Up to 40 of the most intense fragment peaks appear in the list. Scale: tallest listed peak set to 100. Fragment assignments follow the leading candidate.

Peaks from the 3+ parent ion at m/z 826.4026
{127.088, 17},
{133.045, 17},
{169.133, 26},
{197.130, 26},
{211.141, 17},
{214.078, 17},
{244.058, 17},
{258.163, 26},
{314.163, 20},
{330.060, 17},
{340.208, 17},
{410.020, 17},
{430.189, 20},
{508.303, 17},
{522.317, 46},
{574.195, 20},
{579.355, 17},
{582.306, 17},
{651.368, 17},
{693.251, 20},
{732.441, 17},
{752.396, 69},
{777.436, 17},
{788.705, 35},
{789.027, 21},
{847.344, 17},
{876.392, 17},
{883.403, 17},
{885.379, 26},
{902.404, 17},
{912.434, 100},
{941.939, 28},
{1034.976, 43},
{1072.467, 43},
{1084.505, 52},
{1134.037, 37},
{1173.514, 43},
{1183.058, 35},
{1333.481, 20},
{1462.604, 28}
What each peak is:
133.045 imm(C(cam))
197.130 PV internal
211.141 b2
508.303 b9(2+)
522.317 y4
752.396 y6
876.392 y14-H2O(2+)
885.379 y14(2+)
912.434 y7
941.939 y15(2+)
1034.976 y16(2+)
1072.467 y8
1084.505 y17(2+)
1134.037 y18(2+)
1173.514 y9
1462.604 y11
Putative IDs:
  IPVVWIHGLEC[+57.0215]TC[+57.0215]C[+57.0215]TESFIR (90%)
Modified residues: carbamidomethylation on C11, carbamidomethylation on C13 and carbamidomethylation on C14
Formula: C109H169N29O31S3
Calculated monoisotopic mass: 2476.1701 Da
Error: +6.4 ppm
Bonds covered: 11 of 19
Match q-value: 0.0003
Organism: Escherichia coli
Order not shown by the fragments: I1-P2, H7-L9, E10-C11, T15-E16, S17-R20

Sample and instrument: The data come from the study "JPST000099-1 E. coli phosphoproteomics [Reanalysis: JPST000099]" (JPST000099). The origin of the sample is Escherichia coli. Sample details: extract: phosphopeptide enrichment. Proteins were proteolysed with trypsin. Measurements were performed with TripleTOF 5600 as the instrument.